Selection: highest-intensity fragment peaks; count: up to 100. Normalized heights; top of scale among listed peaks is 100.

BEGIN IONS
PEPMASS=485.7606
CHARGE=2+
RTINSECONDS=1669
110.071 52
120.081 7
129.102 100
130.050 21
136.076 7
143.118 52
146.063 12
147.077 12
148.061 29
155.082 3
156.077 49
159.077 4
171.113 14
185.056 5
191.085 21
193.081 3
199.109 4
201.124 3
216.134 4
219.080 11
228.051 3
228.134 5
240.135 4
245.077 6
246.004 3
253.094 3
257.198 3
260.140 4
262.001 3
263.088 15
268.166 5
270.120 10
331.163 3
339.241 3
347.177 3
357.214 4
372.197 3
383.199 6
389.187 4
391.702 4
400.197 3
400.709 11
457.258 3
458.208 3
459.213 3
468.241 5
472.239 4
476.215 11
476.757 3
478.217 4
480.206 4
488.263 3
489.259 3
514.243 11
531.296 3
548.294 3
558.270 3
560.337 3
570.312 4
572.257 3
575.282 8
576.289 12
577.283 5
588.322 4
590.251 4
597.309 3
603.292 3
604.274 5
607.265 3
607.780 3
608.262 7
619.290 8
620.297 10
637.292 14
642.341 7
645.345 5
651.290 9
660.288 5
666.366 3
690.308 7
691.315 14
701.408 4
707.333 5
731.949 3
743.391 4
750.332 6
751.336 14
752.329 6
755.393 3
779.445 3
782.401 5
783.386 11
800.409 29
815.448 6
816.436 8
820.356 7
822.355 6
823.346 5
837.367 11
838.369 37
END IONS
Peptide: GIGTKMLNH - very strong
Mods: none | Chemical formula: C41H71N13O12S | Monoisotopic mass: 969.5066 Da | Precursor error: +0.1 ppm | Intensity explained: 33% | From protein: N-alpha-acetyltransferase 50 (NAA50, Q9GZZ1) | Protein's organism: Homo sapiens
Peak labels:
imm. H: 110.07
a2: 143.12
y1: 156.08
y7: 800.41
b2: 171.11
y7-NH3: 783.39
y7++: 400.71
y4: 514.24
y2: 270.12
y5: 642.34
b8: 815.45
y3: 383.20
y7-H2O: 782.40
b3: 228.13
y7-H2O++: 391.70
b7: 701.41
y6: 743.39
b6: 588.32
b6-H2O: 570.31
y2-NH3: 253.09
parent-H2O++: 476.76
y8++: 457.26
y6++: 372.20
Probable second peptide in the scan: MSMKEVDE [z=2] - y1 148.06, b2 219.08, y2 263.09, b4 478.22, y5 619.29, y6 750.33, y7 837.37

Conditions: The study's record names Escherichia coli and Homo sapiens. Experimental condition: strain: A549; material: cells. Which protease was used? None; the peptides were measured undigested. Acquisition details: instrument Orbitrap Exploris 480, fragmentation HCD.